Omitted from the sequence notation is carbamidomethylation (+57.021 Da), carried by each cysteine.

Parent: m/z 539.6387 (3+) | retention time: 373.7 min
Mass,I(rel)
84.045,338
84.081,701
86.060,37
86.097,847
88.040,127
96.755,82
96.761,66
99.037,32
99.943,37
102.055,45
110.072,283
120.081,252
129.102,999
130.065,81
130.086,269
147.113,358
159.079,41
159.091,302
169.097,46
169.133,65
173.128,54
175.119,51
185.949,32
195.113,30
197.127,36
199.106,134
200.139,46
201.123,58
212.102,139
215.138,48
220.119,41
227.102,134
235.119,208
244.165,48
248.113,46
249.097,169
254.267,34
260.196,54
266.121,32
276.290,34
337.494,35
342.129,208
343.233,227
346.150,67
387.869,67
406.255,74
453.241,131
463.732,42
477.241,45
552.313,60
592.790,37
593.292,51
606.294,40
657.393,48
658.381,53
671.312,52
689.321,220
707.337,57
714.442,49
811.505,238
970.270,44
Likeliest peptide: HPELETVPNLQVIK
Match confidence: near certain
Elemental formula: C73H121N19O22 | Mass error: +0.6 ppm | Matched intensity: 60% | Backbone bonds with an ion: 9 of 13 | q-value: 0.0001
Annotated peaks:
84.05	immonium E-H2O
84.08	immonium K-NH3
86.10	immonium L/I
102.06	immonium E
110.07	immonium H
129.10	y1-H2O
130.09	y1-NH3
147.11	y1
235.12	b2
244.17	y4++
260.20	y2
346.15	b3-H2O
406.26	y7++
477.24	b4
552.31	int. PNLQV
606.29	b5
689.32	b6-H2O
707.34	b6
714.44	y6
811.51	y7

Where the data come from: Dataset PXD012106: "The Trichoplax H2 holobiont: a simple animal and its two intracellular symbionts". Organism of origin: Trichoplax sp. H2. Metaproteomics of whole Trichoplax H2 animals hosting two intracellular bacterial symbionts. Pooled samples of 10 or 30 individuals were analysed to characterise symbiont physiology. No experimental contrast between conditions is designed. The sample: material: whole animals. Enzyme: trypsin. Fragmentation: HCD; instrument: Q Exactive.